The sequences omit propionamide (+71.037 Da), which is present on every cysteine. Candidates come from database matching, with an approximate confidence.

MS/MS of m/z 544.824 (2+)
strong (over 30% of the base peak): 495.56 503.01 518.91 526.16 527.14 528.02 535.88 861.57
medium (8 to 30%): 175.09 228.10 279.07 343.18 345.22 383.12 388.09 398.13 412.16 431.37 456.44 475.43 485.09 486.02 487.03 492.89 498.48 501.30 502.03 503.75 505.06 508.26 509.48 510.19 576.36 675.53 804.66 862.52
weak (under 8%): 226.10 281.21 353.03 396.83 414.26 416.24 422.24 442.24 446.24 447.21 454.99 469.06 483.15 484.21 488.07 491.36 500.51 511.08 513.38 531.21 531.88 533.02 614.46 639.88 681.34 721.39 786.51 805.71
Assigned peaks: 175.09 [y1 +R], 475.43 [y4 +ATK], 576.36 [y5 +T], 675.53 [y6 +V], 804.66 [y7 +E], 861.57 [y8 +G], 431.37 [y8²⁺], 495.56 [y9²⁺ +K], 228.10 [b2 +VK], 414.26 [b4 +GE], 513.38 [b5 +V], 614.46 [b6 +T], 535.88 [precursor-H2O²⁺], 805.71 [y7 iso1], 862.52 [y8 iso1]
Rank 1: VKGEVTATKR
Confidence: 0.99
PTMs: none
Elemental formula: C46H85N15O15
Cleavages seen: 7 of 9
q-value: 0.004
Neutral mass: 1087.633 Da

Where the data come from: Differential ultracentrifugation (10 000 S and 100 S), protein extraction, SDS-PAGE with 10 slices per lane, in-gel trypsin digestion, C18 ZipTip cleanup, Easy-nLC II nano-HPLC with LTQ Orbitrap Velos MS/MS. Conditions of this sample: run type: fraction series; organism: Methanosaeta and Candidatus Velamenicoccus archaeovorus (enrichment culture); material: cells; medium: methanogenic medium with limonene as carbon source; extract: 10 000 S pellet (10kS cells); fraction: gel slice 10. The digesting enzyme was trypsin. Mass spectrometer: LTQ Orbitrap Velos. Fragmentation method: CID. MS2 resolution: low (0.5 m/z tolerance).